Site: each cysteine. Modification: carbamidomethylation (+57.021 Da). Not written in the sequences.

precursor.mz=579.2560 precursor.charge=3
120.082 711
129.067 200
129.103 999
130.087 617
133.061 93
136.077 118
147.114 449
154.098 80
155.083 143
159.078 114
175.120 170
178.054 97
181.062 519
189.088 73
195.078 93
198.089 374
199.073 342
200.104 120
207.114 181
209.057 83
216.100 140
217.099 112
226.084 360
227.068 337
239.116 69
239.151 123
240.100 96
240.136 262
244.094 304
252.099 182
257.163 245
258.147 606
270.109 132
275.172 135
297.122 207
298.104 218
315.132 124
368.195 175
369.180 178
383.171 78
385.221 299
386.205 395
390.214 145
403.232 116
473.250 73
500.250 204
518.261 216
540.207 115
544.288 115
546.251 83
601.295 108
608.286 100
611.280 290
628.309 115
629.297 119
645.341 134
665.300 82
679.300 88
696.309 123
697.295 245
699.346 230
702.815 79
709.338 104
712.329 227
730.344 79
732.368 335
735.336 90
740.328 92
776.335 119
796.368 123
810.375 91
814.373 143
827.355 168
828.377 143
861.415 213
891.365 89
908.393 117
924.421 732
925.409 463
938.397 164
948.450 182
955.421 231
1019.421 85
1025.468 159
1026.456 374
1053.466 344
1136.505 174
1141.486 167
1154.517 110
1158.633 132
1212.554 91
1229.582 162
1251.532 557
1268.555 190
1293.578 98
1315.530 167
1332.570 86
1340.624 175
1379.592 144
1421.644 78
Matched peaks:
y1-H2O: 129.10
b8-H2O: 924.42
y1-NH3: 130.09
y2-NH3: 258.15
b8-NH3: 925.41
y1: 147.11
y3-NH3: 386.21
b2-H2O: 226.08
b9-H2O: 1053.47
b2-NH3: 227.07
b2: 244.09
y3-H2O: 385.22
b6-NH3: 697.30
y2-H2O: 257.16
b3-NH3: 298.10
y4: 518.26
b3-H2O: 297.12
y4-H2O: 500.25
b11-H2O: 1315.53
y10-CH4SO: 1229.58
a2: 216.10
y2: 275.17
b3: 315.13
b6-H2O: 696.31
y6-H2O: 776.34
y3: 403.23
b5-H2O: 540.21
b10-CH4SO: 1154.52
y5-CH4SO: 601.30
y10: 1293.58
b7-NH3: 810.38
y7-H2O: 891.37
y5: 665.30
y11-NH3++: 702.82
y6-CH4SO: 730.34
y11: 1421.64
Possible sequences:
1. QDAQDRLDEM(ox)DQQK - 0.99
Molecular formula: C67H110N22O30S
Calculated mass: 1734.7479 Da
Mass error: -1.0 ppm
Intensity explained: 46%
Cleavages seen: 8 of 13
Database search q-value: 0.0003
Protein match: Epidermal growth factor receptor substrate 15-like 1 (EPS15L1, Q9UBC2)
Species: Homo sapiens
Neutral mass: 1734.746 Da
Residues whose order the peaks leave open: Q1-D2, D5-E9

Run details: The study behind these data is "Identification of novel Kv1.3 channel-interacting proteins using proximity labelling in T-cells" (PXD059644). Organism: Homo sapiens. Proximity-labelling proteomics to find proteins interacting with the Kv1.3 potassium channel in Jurkat T cells. TurboID was fused to the N or C terminus of Kv1.3, or to a C-terminal fusion lacking the PDZ-binding motif, and stably expressed. Biotinylated proteins (streptavidin pull-down) and whole-cell proteomes were compared with untransduced control cells (n=3 per group). Sample details: strain: Jurkat clone E6-1; material: cells; medium: RPMI-1640 with 10% FBS. Proteins were subjected to digestion with trypsin. Acquisition was done on Q Exactive. Fragments with a clear isotope pattern were recalculated as singly charged ions.